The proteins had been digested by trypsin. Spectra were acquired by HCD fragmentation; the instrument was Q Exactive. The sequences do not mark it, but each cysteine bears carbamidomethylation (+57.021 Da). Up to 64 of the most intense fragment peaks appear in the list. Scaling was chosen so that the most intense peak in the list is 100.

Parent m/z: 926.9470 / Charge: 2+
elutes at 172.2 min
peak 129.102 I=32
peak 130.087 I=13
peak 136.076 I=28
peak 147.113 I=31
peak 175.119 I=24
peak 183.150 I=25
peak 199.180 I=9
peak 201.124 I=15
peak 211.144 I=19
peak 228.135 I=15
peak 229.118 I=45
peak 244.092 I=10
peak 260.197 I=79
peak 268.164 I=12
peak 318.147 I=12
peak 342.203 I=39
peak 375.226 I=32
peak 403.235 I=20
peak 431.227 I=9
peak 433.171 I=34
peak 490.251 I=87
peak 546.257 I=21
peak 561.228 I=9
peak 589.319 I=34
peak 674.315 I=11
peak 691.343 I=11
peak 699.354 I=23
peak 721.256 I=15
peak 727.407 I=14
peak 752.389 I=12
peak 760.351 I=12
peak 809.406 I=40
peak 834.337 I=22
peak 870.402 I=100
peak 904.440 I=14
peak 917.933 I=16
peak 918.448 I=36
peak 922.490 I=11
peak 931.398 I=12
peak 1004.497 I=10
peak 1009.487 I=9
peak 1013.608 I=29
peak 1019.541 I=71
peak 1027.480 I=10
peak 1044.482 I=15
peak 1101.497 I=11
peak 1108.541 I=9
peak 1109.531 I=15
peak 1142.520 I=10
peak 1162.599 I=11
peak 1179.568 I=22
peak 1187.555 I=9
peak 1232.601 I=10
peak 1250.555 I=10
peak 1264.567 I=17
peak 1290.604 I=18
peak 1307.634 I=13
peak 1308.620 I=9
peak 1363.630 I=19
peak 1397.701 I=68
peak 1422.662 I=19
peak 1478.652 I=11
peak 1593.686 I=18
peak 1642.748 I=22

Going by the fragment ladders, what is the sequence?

Precursor m/z = 926.9470, charge = 2+, neutral mass = 1851.879 Da.

y ladder (C-terminus first), start = water + proton (19.018):
y1 147.113: +128.095 = K
y2 260.197: +113.084 = L/I
y3 375.226: +115.029 = D
y4 490.251: +115.025 = a mass that would fit D
y5 589.319: +99.068 = V
y6 752.389: +163.070 = Y
y7 809.406: +57.017 = G
y8 922.490: +113.084 = L/I
y9 1019.541: +97.051 = P
y10 1179.568: +160.027 = C(+57.02)
y11 1308.620: +129.052 = E
y12 1422.662: +114.042 = N
y14 1642.748: +220.086 = a gap that fits G + Y (order open)
From the final y ion to the whole peptide (MH+): 210.14 = a gap that fits L/I + P (order open)

b ions read from the N-terminal end; the starting point is a proton (1.007):
b2 211.144: +210.137 = a gap that fits L/I + P (order open)
b3 268.164: +57.020 = G
b4 431.227: +163.063 = Y
b6 674.315: +243.088 = a gap that fits D + Q, or E + N, or G + W (order open)
b7 834.337: +160.022 = C(+57.02)
b8 931.398: +97.061 = P
b9 1044.482: +113.084 = L/I
b10 1101.497: +57.015 = G
b11 1264.567: +163.070 = Y
b12 1363.630: +99.063 = V
b13 1478.652: +115.022 = a mass that would fit D
b14 1593.686: +115.034 = D
Last b -> MH+ - H2O (whole peptide): 241.19 = a gap that fits K + L/I (order open)

Putting the steps together: (210.137 Da)GYNECPLGYV(115.022 Da)DLK. This is not a full sequence. L stands for leucine or isoleucine, which have the same mass.

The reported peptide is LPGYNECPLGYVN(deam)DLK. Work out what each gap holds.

Gap 210.137 -> LP (210.137)
Gap 115.022 -> N(deam) (115.027)
Whole peptide: calculated 1851.871 Da, measured 1851.879.

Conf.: high, 99%
Marked peaks:
| m/z | ion |
|---|---|
| 870.402 | y15++ |
| 490.251 | y4 |
| 260.197 | y2 |
| 1019.541 | y9 |
| 229.118 | internal DL |
| 809.406 | y7 |
| 589.319 | y5 |
| 129.102 | y1-H2O |
| 375.226 | y3 |
| 147.113 | y1 |
| 136.076 | Imm-Y |
| 183.150 | a2 |
| 834.337 | b7 |
| 1642.748 | y14 |
| 1179.568 | y10 |
| 403.235 | a4 |
| 1422.662 | y12 |
| 1363.630 | b12 |
| 211.144 | b2 |
| 1593.686 | b14 |
| 1290.604 | y11-H2O |
| 1264.567 | b11 |
| 917.933 | precursor-H2O++ |
| 201.124 | internal DL-CO |
| 1044.482 | b9 |
| 130.087 | y1-NH3 |
| 318.147 | internal PGY |
| 752.389 | y6 |
| 268.164 | b3 |
| 931.398 | b8 |
| 674.315 | b6 |
| 1478.652 | b13 |
| 1101.497 | b10 |
| 922.490 | y8 |
| 244.092 | internal NE |
| 561.228 | internal PGYNE |
| 1308.620 | y11 |
| 431.227 | b4 |